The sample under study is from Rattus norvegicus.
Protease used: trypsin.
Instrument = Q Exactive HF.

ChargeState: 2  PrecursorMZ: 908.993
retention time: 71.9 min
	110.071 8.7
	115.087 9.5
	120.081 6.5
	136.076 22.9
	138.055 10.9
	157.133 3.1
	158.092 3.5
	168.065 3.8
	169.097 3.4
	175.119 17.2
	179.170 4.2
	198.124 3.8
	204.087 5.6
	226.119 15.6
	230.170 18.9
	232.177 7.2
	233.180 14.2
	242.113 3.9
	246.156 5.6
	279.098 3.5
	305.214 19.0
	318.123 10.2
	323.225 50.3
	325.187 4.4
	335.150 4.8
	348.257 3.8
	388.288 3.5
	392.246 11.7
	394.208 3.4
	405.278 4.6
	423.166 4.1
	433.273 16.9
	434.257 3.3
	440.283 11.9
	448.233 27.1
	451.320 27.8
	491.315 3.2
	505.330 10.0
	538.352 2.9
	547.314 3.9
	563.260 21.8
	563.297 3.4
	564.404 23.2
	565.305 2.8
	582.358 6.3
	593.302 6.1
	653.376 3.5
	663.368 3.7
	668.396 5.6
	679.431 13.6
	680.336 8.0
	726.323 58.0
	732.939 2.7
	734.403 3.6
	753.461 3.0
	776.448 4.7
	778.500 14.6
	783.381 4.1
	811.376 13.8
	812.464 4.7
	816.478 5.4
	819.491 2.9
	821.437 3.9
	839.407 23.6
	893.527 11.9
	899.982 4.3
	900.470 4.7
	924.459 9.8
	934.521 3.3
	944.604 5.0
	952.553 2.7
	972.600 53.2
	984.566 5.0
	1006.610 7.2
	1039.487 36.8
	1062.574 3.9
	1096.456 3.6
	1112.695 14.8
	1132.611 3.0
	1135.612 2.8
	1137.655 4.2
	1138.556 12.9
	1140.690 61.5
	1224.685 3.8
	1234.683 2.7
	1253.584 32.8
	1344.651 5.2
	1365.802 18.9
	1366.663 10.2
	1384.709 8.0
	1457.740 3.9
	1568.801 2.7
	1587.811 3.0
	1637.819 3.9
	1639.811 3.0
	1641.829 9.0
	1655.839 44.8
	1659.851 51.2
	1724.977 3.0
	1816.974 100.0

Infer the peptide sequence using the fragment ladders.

The precursor, m/z 908.993 with charge state 2+, has neutral mass 1815.971 Da.

Series: y; read from: C-terminus; start: water plus a proton (19.018):
y1 451.320: +432.302 = K(+304.21)
y2 564.404: +113.084 = L/I
y3 679.431: +115.027 = D
y4 778.500: +99.069 = V
y5 893.527: +115.027 = D
y6 1006.610: +113.083 = L/I
y7 1137.655: +131.045 = M
y8 1224.685: +87.030 = S
y9 1384.709: +160.024 = C(+57.02)
Spacing between the final y ion and MH+: 432.27 = Q with the terminal +304.21

b series from the N-terminal end, starting value H+ (1.007):
b1 433.273: +432.266 = Q with the terminal +304.21
b2 593.302: +160.029 = C(+57.02)
b3 680.336: +87.034 = S
b4 811.376: +131.040 = M
b5 924.459: +113.083 = L/I
b6 1039.487: +115.028 = D
b7 1138.556: +99.069 = V
b8 1253.584: +115.028 = D
b9 1366.663: +113.079 = L/I
From the last b ion to the whole peptide (MH+, less water): 432.31 = K(+304.21)

The matching sequence is (tmtpro)-QC(cam)SMLDVDLK(tmtpro), which has a calculated mass of 1815.972 Da. The masses do not tell L from I, so that choice is not read from the ladders.

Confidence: firm
Fragment annotation:
prec 1816.974
b6 1039.487
b8 1253.584
y1 451.320
y2 564.404
tag ion 305.214
b1 433.273
y4 778.500
b4 811.376
y3 679.431
b7 1138.556
y5 893.527
b9 1366.663
b5 924.459
y9 1384.709
b3 680.336
y6 1006.610
b2 593.302
a1 405.278
prec-H2O²⁺ 899.982
y7 1137.655
a4 783.381
y8 1224.685
a2 565.305